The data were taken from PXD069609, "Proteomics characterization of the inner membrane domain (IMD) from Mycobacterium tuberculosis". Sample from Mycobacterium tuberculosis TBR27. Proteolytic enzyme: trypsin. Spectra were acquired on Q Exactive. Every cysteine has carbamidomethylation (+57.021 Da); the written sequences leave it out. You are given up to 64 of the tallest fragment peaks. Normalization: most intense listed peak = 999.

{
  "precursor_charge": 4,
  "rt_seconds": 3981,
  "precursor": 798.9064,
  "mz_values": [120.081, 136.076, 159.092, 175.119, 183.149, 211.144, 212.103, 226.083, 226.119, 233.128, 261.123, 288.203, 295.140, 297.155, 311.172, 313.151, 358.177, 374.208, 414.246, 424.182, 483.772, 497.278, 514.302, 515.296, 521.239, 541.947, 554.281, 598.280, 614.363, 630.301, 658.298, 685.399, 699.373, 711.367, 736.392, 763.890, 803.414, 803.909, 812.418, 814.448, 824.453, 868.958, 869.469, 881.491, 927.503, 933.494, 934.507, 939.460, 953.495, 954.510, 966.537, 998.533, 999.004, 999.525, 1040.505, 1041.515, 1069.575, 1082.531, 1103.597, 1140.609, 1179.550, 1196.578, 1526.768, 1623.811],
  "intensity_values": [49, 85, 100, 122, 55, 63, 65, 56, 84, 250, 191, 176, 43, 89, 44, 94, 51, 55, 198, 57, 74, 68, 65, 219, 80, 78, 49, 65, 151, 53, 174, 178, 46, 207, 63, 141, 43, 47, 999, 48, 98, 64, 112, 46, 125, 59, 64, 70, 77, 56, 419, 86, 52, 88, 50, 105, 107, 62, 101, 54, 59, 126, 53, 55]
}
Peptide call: IPVSDAQLEENPYLPPYYHPGLNAPEIR (confidence 99%)
Monoisotopic mass: 3191.5928 Da | Error: +1.2 ppm | Intensity explained: 62% | Backbone bonds with an ion: 15 of 27 | Organism: Mycobacterium tuberculosis
Identified fragments: [(136.076, "Imm-Y"), (175.119, "y1"), (183.149, "a2"), (211.144, "b2"), (212.103, "internal NP"), (233.128, "internal PY-CO"), (261.123, "internal PY"), (288.203, "y2"), (358.177, "internal PPY"), (374.208, "internal PYL"), (424.182, "internal PYY"), (483.772, "y9^2"), (514.302, "y4"), (521.239, "internal PPYY"), (541.947, "y14^3"), (598.280, "internal PVSDAQ"), (658.298, "internal PPYYH"), (699.373, "y6"), (711.367, "b7"), (763.890, "y13^2"), (803.414, "y14-H2O^2"), (803.909, "y14-NH3^2"), (812.418, "y14^2"), (824.453, "b8"), (868.958, "y15^2"), (953.495, "b9"), (954.510, "b9 M+1"), (966.537, "y9"), (1082.531, "b10"), (1103.597, "y10"), (1179.550, "b11-NH3"), (1196.578, "b11"), (1526.768, "y13")]
Another precursor seems to contribute: AASVGSLSVPQAWAAANQAVTPAAR (3+), giving y4 414.246, y5 515.296, y6 614.363, y7 685.399, b10 869.469, y9 927.503, y10 998.533, y11 1069.575, y12 1140.609